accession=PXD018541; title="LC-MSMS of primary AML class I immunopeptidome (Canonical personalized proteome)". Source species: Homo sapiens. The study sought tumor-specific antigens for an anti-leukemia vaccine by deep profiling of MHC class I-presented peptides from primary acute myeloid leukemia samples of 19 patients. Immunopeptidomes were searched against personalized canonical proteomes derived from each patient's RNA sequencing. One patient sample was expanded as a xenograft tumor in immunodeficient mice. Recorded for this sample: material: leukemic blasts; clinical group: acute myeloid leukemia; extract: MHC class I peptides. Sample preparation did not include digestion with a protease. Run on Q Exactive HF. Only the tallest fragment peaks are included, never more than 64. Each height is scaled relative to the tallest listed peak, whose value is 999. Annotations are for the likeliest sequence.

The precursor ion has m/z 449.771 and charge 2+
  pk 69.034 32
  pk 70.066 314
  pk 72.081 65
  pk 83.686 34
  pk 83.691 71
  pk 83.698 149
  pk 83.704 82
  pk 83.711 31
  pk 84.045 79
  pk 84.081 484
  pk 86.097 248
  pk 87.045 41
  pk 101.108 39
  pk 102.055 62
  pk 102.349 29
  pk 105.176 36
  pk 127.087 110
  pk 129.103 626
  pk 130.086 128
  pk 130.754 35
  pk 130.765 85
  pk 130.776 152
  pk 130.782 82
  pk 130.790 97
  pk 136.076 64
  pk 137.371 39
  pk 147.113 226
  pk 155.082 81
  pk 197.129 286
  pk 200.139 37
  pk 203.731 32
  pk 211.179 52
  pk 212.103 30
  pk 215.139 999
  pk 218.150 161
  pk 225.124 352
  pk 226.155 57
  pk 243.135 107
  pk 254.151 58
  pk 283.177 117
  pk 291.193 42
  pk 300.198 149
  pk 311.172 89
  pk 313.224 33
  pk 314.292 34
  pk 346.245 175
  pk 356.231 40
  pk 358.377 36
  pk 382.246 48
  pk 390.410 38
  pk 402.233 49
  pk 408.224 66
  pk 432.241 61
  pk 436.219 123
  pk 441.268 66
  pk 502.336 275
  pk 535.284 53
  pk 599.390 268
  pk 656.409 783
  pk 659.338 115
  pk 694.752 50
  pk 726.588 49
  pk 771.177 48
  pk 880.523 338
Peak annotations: y1 at 147.113 | y2 at 218.150 | y3 at 346.245 | y5 at 502.336 | y6 at 599.390 | y6 2+ at 300.198 | y7 at 656.409 | b2 at 243.135 | y1-H2O at 129.103 | y1-NH3 at 130.086 | y2-H2O at 200.139 | b2-H2O at 225.124 | b5-H2O at 436.219 | b6-H2O at 535.284 | a1 at 102.055 | a2 at 215.139 | GP-CO internal at 127.087 | GP internal at 155.082 | GPG internal at 212.103 | PGV internal at 254.151 | GPGV internal at 311.172 | GVKA internal at 356.231 | PGVK internal at 382.246 | imm(P) at 70.066 | imm(V) at 72.081 | imm(E-H2O) at 84.045 | imm(K-NH3) at 84.081 | imm(L/I) at 86.097 | imm(K) at 101.108
Candidate: ELGPGVKAK
Conf.: confident, 99%
PTMs: none | Formula: C40H71N11O12 | Explained intensity: 70% | Cleavages seen: 6 of 8 | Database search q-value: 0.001 | Source protein: Formin-like protein 1 (FMNL1, O95466) | Protein's organism: Homo sapiens